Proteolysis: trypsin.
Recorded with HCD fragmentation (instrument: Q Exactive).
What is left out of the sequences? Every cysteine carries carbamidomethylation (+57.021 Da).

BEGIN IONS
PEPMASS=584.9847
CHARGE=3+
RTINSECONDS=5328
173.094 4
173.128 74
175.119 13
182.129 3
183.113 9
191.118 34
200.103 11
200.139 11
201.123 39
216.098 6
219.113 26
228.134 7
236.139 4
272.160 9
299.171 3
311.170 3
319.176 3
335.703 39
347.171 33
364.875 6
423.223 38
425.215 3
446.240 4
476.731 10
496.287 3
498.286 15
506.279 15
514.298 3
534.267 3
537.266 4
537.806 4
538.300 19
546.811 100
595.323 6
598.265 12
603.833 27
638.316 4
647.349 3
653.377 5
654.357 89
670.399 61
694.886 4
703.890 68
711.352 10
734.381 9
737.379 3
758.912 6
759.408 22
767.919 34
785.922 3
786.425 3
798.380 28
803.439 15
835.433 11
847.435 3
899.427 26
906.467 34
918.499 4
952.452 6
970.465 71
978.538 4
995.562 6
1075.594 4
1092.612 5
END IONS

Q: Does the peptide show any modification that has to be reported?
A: Nope.

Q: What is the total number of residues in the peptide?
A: It has 15 residues.

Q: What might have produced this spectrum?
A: FAQVTNPPIDPIRER [firm]

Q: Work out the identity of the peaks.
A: [(175.12, "y1"), (191.12, "a2"), (200.10, "internal-AQ"), (200.14, "internal-QV-CO"), (216.10, "internal-TN"), (219.11, "b2"), (228.13, "internal-QV"), (299.17, "internal-AQV"), (319.18, "a3"), (335.70, "y5²⁺"), (347.17, "b3"), (423.22, "internal-PPID"), (446.24, "b4"), (496.29, "internal-PIRE"), (498.29, "y8²⁺"), (537.81, "y9-H2O²⁺"), (538.30, "y9-NH3²⁺"), (546.81, "y9²⁺"), (595.32, "y10-NH3²⁺"), (603.83, "y10²⁺"), (653.38, "y5-NH3"), (654.36, "y11²⁺"), (670.40, "y5"), (694.89, "y12-H2O²⁺"), (703.89, "y12²⁺"), (758.91, "y13-H2O²⁺"), (759.41, "y13-NH3²⁺"), (767.92, "y13²⁺"), (803.44, "y14²⁺"), (978.54, "y8-NH3"), (995.56, "y8"), (1075.59, "y9-NH3"), (1092.61, "y9")]
Likely interfering peptide: TVATSIEM(ox)FR (2+, m/z 585.79): b2 201.12, b3 272.16, y4 598.27, y5 711.35, y6 798.38, y7 899.43, y8 970.47